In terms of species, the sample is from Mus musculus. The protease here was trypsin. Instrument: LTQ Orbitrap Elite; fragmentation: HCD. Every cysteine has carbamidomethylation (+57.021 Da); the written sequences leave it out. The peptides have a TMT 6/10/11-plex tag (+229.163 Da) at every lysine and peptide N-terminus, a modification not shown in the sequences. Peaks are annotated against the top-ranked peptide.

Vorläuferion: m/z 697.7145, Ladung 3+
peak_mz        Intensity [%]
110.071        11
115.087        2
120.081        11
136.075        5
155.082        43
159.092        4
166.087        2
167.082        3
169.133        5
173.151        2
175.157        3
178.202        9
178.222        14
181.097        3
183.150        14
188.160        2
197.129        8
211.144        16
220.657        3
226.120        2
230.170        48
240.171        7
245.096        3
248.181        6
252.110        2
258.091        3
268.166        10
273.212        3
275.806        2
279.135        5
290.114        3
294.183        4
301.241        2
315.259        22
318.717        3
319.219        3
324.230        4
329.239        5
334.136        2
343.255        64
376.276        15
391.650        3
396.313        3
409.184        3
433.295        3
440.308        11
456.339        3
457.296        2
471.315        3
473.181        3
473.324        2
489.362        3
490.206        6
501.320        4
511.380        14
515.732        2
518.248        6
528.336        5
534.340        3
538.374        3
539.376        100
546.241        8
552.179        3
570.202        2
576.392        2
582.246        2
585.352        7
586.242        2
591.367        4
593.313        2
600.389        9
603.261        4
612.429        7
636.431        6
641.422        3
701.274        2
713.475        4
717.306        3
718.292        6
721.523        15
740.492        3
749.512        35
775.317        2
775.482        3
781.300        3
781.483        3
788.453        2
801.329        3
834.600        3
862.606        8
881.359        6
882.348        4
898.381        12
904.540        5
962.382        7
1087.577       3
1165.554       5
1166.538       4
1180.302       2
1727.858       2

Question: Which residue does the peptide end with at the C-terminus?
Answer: Y, tyrosine.

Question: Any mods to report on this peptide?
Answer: Yes, the peptide is modified: oxidation on M11.

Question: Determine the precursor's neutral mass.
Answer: Evaluating 3 × (m/z − 1.00728) gives 2090.122 Da.

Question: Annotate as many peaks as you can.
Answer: 490.206 y4 | 718.292 y6 +NN | 962.382 y8 +PM[+15.9949] | 343.255 b1 +I | 440.308 b2 +P | 539.376 b3 +V | 636.431 b4 +P | 749.512 b5 +I | 862.606 b6 +L | 473.181 y4-NH3 | 801.329 y7-CH4SO | 898.381 y8-CH4SO | 315.259 a1 | 511.380 a3 | 721.523 a5 | 834.600 a6 | 268.166 int(LPG) | 294.183 int(PVP) | 324.230 int(PIL) | 110.071 imm(H) | 136.075 imm(Y) | 230.170 whole tag

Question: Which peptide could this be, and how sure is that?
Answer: IPVPILPGLPM[+15.9949]NNHGNY, 0.95

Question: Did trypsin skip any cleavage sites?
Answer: Count: 0.

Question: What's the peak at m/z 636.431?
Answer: At m/z 636.431 the ion is b4, which denotes the first 4 residues (IPVP), charge 1+.

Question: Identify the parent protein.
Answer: Electron transfer flavoprotein-ubiquinone oxidoreductase, mitochondrial (Etfdh, Q921G7), residues 155 to 171.